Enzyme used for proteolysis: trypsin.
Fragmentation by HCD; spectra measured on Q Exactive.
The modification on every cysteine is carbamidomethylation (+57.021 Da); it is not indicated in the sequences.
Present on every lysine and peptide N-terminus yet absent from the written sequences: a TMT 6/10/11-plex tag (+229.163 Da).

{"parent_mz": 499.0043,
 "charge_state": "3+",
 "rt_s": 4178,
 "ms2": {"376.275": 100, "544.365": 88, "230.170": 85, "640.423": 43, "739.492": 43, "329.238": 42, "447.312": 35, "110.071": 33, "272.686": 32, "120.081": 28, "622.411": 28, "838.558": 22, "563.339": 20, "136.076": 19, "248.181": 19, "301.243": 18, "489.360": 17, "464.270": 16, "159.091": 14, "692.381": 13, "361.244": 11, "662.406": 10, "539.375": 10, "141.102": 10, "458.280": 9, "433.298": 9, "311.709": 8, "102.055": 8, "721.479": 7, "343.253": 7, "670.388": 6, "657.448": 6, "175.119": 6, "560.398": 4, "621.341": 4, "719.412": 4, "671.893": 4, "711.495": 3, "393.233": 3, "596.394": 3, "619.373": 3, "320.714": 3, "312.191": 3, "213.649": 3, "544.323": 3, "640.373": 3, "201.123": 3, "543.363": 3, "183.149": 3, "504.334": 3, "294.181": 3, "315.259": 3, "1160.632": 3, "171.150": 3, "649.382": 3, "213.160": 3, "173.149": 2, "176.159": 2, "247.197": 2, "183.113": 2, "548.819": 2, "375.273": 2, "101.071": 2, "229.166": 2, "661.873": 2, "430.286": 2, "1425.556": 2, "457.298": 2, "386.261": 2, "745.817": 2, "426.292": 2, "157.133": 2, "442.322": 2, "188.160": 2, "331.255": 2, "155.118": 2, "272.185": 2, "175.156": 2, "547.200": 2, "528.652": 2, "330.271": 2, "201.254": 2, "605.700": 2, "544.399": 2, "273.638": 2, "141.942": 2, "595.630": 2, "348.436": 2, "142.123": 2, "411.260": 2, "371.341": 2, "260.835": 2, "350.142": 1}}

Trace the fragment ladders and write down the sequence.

Precursor: m/z 499.0043; charge: 3+; neutral mass: 1493.991 Da.

Take water plus a proton (19.018) as the start and read the y series from the C-terminus:
y1 376.275: +357.257 = K(+229.16)
y2 447.312: +71.037 = A
y3 544.365: +97.053 = P
y4 657.448: +113.083 = L/I
Going from the last y ion to the whole peptide (MH+): 837.55 = an open gap

Series: b; read from: N-terminus; start: a proton (1.007):
b1 329.238: +328.231 = V with the terminal +229.16
b2 426.292: +97.054 = P
b3 539.375: +113.083 = L/I
b4 640.423: +101.048 = T
b5 739.492: +99.069 = V
b6 838.558: +99.066 = V

The peptide VPITVVIPAK is the match, with a theoretical mass of 1493.995 Da. These steps cannot tell L from I.

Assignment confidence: 0.99
Identified fragments: 183.113 internal-TV-H2O, 201.123 internal-TV, 213.160 internal-VI, 230.170 cleaved tag, 272.686 y3++, 294.181 internal-PIT-H2O, 301.243 a1+, 312.191 internal-PIT, 320.714 y4-NH3++, 329.238 b1+, 376.275 y1+, 411.260 internal-PITV, 426.292 b2+, 430.286 y2-NH3+, 447.312 y2+, 539.375 b3+, 544.365 y3+, 622.411 b4-H2O+, 640.423 b4+, 657.448 y4+, 711.495 a5+, 721.479 b5-H2O+, 739.492 b5+, 838.558 b6+